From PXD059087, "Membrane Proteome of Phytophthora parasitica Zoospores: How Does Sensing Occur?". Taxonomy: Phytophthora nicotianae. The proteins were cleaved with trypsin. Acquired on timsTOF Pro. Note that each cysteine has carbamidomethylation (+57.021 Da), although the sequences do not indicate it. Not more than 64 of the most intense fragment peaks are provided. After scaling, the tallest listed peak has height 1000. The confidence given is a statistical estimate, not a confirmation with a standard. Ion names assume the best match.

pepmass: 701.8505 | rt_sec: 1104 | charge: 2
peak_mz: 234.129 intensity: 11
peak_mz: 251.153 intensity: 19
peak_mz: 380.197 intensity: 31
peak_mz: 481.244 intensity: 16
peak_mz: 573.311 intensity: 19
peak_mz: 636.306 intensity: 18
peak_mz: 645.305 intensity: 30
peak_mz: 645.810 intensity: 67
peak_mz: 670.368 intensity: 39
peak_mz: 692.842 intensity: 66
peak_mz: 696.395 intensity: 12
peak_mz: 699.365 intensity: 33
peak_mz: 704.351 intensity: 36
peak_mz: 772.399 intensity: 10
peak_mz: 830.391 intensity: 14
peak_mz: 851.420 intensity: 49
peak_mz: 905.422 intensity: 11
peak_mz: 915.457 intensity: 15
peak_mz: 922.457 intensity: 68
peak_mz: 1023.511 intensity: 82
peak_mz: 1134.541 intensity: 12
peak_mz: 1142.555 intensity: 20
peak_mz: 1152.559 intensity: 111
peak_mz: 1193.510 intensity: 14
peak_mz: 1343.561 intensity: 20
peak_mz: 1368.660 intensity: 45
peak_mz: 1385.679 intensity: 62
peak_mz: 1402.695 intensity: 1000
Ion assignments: 573.311 -> y6, 704.351 -> y7, 851.420 -> y8, 922.457 -> y9, 1023.511 -> y10, 1152.559 -> y11, 645.305 -> y12++, 251.153 -> b2, 380.197 -> b3, 481.244 -> b4, 830.391 -> b7, 905.422 -> y9-NH3, 1134.541 -> y11-H2O, 636.306 -> y12-H2O++, 692.842 -> parent-H2O++, 1402.695 -> parent
Hits:
#1 LHETAFMGNGLGR | very strong
Molecular formula: C60H95N19O18S
Calculated monoisotopic mass: 1401.6823 Da
Precursor neutral mass: 1401.686 Da